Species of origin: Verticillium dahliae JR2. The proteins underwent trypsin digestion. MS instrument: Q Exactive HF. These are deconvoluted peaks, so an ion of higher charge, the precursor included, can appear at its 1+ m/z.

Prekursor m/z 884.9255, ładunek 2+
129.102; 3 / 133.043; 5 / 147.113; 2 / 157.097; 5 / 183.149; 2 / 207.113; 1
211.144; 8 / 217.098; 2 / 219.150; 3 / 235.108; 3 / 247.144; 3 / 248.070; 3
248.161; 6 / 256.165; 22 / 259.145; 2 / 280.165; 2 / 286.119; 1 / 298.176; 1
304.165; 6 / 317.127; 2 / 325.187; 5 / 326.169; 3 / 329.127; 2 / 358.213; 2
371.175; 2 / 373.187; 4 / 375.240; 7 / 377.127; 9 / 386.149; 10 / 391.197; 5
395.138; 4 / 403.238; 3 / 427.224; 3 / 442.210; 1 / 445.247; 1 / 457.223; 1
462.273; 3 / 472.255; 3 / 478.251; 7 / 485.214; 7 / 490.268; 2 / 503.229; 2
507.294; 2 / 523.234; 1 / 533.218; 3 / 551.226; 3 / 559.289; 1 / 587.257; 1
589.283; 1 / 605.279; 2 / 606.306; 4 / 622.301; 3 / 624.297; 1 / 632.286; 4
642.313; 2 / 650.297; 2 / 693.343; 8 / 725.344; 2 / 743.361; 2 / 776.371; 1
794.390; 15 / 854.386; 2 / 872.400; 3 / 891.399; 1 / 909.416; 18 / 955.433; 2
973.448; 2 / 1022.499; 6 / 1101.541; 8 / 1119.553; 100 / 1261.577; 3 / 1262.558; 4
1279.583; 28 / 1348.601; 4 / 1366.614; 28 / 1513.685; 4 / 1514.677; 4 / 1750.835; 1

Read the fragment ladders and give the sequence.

Precursor record: m/z 884.9255 | charge 2+ | neutral mass 1767.836 Da.

y series, read from the C-terminus, beginning at water plus a proton (19.018):
y1 147.113: +128.095 = K
y2 248.161: +101.048 = T
y4 478.251: +230.090 = tentatively E + T, or M + V, order unknown
y5 606.306: +128.055 = Q
y6 693.343: +87.037 = S
y7 794.390: +101.047 = T
y8 909.416: +115.026 = D
y9 1022.499: +113.083 = L/I
y10 1119.553: +97.054 = P
y11 1279.583: +160.030 = C(+57.02)
y12 1366.614: +87.031 = S
y13 1513.685: +147.071 = F
End of the y ladder to MH+: 255.16 = tentatively R + V, order unknown

Here is the b series, read from the N-terminus and starting from a proton (1.007):
b ion 157.097: +156.090 = tentatively R, or G + V, order unknown
b ion 256.165: +99.068 = V
b ion 403.238: +147.073 = F
b ion 490.268: +87.030 = S
b ion 650.297: +160.029 = C(+57.02)

Reading, N- to C-terminus: (156.090 Da)VFSC[+57.0215]PLDTSQ(230.090 Da)TK (unresolved stretches are given as masses). Mass does not tell L from I, so L stands for either.

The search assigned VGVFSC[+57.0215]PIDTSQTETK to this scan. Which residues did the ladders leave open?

156.090: VG, 156.090 by calculation
230.090: TE, 230.090 by calculation
Its calculated mass is 1767.835 Da, and the precursor gives 1767.836.

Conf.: 99%
Identified fragments: 147.11 (y1), 248.16 (y2), 478.25 (y4), 606.31 (y5), 693.34 (y6), 794.39 (y7), 909.42 (y8), 1022.50 (y9), 1119.55 (y10), 1279.58 (y11), 1366.61 (y12), 1513.69 (y13), 157.10 (b2), 256.17 (b3), 403.24 (b4), 490.27 (b5), 650.30 (b6), 589.28 (y5-NH3), 891.40 (y8-H2O), 1101.54 (y10-H2O), 1261.58 (y11-H2O), 1262.56 (y11-NH3), 1348.60 (y12-H2O), 472.26 (b5-H2O), 632.29 (b6-H2O), 129.10 (a2), 375.24 (a4), 462.27 (a5), 622.30 (a6), 183.15 (internal PI-CO), 207.11 (internal FS-CO), 211.14 (internal PI), 217.10 (internal FS-H2O), 219.15 (internal VF-CO), 235.11 (internal FS), 247.14 (internal VF), 248.07 (internal SC[+57.0215]), 304.17 (internal GVF), 326.17 (internal PID), 371.18 (internal C[+57.0215]PI), 377.13 (internal FSC[+57.0215]-H2O), 391.20 (internal GVFS), 395.14 (internal FSC[+57.0215]), 642.31 (internal PIDTSQ), 133.04 (imm. C(cam)), 1514.68 (y13 13C)